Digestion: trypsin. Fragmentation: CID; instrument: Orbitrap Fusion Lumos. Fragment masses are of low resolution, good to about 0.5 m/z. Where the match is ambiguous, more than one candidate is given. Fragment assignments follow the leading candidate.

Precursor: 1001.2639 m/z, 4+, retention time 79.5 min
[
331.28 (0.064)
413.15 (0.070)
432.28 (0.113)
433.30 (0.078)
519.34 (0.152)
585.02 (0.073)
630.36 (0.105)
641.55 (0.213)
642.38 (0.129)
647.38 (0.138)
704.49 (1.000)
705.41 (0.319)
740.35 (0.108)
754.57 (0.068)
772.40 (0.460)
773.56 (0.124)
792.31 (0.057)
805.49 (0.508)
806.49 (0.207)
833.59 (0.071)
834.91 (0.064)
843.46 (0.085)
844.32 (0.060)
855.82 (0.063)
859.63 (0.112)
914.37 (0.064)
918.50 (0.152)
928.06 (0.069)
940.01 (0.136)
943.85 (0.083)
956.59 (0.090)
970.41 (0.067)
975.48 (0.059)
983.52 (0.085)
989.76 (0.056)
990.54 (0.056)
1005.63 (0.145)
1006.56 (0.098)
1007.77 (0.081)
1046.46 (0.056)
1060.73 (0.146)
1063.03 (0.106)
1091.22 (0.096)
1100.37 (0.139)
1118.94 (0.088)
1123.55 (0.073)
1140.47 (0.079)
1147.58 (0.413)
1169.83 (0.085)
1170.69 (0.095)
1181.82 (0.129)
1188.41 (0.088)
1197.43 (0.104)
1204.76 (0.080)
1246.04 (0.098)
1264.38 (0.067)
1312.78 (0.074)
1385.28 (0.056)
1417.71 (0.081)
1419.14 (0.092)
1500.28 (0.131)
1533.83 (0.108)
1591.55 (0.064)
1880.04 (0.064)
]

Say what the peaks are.
mz,ion
331.28,y3
432.28,y4
519.34,y5
647.38,y6
704.49,y7
805.49,y8
918.50,y9
1005.63,y10
585.02,y11 2+
1118.94,y20 2+
1246.04,y23 2+
772.40,b7
1880.04,b18
1046.46,b20 2+
1181.82,b22 2+
1417.71,b26 2+
630.36,y6-NH3
754.57,b7-H2O
1533.83,b28-H2O 2+
705.41,y7 isotope
773.56,b7 isotope
806.49,y8 isotope
1006.56,y10 isotope

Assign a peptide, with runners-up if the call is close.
{"VLPMSLMPLDITAEVVGLDPNRPDEMYSLTGQSTIAK": 0.99}

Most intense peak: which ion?
m/z 704.49 represents y7, namely the last 7 residues (GQSTIAK), charge 1+.

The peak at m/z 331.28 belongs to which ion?
It is y3 at m/z 331.28: the last 3 residues (IAK), charge 1+.

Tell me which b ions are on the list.
b7, b18, b20, b22 and b26.